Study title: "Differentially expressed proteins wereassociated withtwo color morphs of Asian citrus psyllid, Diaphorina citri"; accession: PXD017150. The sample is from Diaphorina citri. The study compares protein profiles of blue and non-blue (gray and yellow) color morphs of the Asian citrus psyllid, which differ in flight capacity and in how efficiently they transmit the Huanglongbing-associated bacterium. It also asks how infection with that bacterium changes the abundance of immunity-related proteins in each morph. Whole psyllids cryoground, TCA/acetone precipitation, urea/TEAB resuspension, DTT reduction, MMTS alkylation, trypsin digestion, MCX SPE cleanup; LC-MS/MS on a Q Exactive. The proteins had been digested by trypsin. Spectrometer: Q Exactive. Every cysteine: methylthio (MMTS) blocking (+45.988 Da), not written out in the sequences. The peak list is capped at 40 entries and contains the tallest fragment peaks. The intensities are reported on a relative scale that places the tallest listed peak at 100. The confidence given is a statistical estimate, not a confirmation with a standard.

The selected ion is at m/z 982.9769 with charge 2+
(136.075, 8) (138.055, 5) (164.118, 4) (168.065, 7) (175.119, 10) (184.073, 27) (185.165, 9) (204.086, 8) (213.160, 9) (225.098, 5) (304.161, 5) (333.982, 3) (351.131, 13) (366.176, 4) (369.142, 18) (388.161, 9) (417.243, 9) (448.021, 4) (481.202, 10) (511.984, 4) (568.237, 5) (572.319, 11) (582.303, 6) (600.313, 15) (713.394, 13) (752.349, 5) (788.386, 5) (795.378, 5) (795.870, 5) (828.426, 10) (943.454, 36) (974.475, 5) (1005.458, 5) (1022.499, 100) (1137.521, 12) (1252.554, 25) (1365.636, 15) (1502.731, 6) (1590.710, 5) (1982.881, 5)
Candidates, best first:
- VLYSHIDDPHNQEIER (firm)
Modified residues: none
Calculated monoisotopic mass: 1963.9388 Da
Protein match: Aconitate hydratase, mitochondrial (LOC103510188, A0A3Q0IZI1)
Location: 74-89
Taxon: Diaphorina citri
Stretches of unproven order: V1-L2, S4-H5, P9-H10, N11-E13
Ion assignments: [(175.119, "y1"), (304.161, "y2"), (417.243, "y3"), (788.386, "y6"), (1022.499, "y8"), (1137.521, "y9"), (1252.554, "y10"), (1365.636, "y11"), (795.378, "y13²⁺"), (213.160, "b2"), (600.313, "b5"), (713.394, "b6"), (828.426, "b7"), (943.454, "b8"), (1005.458, "y8-NH3"), (582.303, "b5-H2O"), (185.165, "a2"), (572.319, "a5"), (974.475, "prec-NH3²⁺"), (225.098, "int SH"), (366.176, "int HID"), (388.161, "int YSH"), (481.202, "int HIDD"), (136.075, "Imm-Y")]